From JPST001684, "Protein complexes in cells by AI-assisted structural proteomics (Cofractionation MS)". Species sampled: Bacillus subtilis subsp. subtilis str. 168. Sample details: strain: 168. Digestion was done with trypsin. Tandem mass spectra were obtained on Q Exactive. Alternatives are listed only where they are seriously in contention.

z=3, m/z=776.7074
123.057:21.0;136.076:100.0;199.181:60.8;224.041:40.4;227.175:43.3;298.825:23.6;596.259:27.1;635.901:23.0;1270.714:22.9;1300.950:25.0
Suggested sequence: LIEPTAGNIYIDGDM[+15.9949]ITNM[+15.9949]SK
Reliability: low, 60%
Observed mass: 2327.100 Da
Peak identities:
| m/z | ion |
|---|---|
| 136.076 | imm Y |
| 199.181 | a(2) |
| 227.175 | b(2) |
| 596.259 | y(5) |